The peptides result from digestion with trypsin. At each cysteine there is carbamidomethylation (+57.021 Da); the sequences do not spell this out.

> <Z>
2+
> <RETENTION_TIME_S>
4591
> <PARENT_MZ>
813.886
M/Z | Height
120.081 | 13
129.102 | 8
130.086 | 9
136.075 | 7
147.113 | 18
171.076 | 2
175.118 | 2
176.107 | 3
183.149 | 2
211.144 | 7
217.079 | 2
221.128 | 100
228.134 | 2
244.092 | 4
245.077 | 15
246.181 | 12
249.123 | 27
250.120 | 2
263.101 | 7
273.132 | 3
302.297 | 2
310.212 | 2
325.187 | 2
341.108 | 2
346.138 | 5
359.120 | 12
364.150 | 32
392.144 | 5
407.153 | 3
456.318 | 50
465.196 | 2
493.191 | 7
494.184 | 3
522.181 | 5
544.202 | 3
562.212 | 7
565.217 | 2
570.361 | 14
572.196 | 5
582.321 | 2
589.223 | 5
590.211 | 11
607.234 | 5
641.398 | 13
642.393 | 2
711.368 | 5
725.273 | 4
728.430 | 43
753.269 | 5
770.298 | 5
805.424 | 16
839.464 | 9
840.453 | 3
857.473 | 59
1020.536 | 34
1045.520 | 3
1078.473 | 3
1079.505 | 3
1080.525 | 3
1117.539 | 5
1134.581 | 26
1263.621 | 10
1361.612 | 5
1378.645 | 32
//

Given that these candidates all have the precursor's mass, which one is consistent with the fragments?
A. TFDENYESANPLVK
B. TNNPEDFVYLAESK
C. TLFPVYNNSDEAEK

Best fit: A

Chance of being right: 0.99
Fragment ions:
ion	m/z
a2	221.128
y8	857.473
y4	456.318
y7	728.430
y9	1020.536
y12	1378.645
b3	364.150
b2	249.123
y10	1134.581
y1	147.113
DE internal	245.077
y5	570.361
y6	641.398
F immonium	120.081
DEN internal	359.120
y2	246.181
b5-NH3	590.211
y11	1263.621
y1-NH3	130.086
y8-H2O	839.464
y1-H2O	129.102
FD internal	263.101
Y immonium	136.075
b4	493.191
PL internal	211.144
b6	770.298
b3-H2O	346.138
y12-NH3	1361.612
FDE internal	392.144
b5	607.234
b6-NH3	753.269
b5-H2O	589.223
DENY internal	522.181
EN internal	244.092
NYES internal	494.184
y8-NH3	840.453
ENY internal	407.153
PLV internal	310.212
NPL internal	325.187
a4	465.196
PL-CO internal	183.149
DEN-H2O internal	341.108